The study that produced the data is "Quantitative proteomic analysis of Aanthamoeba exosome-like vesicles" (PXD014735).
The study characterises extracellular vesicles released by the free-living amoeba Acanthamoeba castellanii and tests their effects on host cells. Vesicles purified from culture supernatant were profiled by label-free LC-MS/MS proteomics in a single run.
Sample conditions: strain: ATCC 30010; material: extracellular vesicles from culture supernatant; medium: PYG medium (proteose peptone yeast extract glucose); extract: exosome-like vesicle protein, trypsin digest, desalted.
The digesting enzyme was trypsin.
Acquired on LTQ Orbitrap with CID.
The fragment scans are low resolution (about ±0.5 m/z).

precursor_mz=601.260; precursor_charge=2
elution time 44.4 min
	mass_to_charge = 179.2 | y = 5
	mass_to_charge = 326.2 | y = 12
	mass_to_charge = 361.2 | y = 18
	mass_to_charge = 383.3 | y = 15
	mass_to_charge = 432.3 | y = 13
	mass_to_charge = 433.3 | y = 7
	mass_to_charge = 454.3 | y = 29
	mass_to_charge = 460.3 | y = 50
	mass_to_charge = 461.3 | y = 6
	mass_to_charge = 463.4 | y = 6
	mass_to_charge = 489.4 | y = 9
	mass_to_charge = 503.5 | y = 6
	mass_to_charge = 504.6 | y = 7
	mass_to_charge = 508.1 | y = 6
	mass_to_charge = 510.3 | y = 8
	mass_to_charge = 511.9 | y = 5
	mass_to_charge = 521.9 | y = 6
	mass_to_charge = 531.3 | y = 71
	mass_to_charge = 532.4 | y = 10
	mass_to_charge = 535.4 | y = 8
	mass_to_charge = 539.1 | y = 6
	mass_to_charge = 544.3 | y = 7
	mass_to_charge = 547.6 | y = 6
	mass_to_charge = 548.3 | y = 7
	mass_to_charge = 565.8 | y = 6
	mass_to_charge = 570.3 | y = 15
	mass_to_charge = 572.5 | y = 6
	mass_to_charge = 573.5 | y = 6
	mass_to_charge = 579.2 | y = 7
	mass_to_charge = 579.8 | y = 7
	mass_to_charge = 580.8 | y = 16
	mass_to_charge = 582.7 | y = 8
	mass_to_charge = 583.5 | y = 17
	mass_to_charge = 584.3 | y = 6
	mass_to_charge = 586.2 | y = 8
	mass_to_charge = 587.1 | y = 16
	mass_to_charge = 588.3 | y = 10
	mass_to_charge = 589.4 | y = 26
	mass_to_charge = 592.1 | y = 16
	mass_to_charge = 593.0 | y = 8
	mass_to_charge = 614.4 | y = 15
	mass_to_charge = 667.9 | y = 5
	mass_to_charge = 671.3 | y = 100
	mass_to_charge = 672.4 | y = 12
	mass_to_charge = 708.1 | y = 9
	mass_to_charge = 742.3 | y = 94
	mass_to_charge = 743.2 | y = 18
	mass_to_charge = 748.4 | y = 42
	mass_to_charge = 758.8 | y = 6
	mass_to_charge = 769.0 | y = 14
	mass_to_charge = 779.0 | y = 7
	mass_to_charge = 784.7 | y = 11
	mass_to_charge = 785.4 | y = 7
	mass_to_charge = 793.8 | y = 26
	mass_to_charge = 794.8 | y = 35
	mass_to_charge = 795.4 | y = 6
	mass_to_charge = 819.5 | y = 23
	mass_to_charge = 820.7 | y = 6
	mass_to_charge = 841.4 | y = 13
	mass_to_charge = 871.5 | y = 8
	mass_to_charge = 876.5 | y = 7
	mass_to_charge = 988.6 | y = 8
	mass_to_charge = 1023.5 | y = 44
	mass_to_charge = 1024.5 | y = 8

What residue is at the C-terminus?
C, cysteine.

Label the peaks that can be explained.
| m/z | ion |
|---|---|
| 179.2 | y1 +C[+57.0215] |
| 326.2 | y2 +F |
| 383.3 | y3 +G |
| 454.3 | y4 +A |
| 614.4 | y5 +C[+57.0215] |
| 671.3 | y6 +G |
| 742.3 | y7 +A |
| 841.4 | y8 +V |
| 988.6 | y9 +F |
| 361.2 | b4 |
| 460.3 | b5 +V |
| 531.3 | b6 +A |
| 748.4 | b8 +GC[+57.0215] |
| 819.5 | b9 +A |
| 876.5 | b10 +G |
| 1023.5 | b11 +F |
| 570.3 | b7-H2O |
| 432.3 | a5 |
| 592.1 | prec-H2O 2+ |
| 461.3 | b5 isotope |
| 532.4 | b6 isotope |
| 672.4 | y6 isotope |
| 743.2 | y7 isotope |
| 820.7 | b9 isotope |
| 1024.5 | b11 isotope |

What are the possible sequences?
1. VGGFVAGC[+57.0215]AGFC[+57.0215] (0.99)

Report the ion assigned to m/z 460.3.
The identity of the m/z 460.3 peak is b5: the first 5 residues (VGGFV), charge 1+.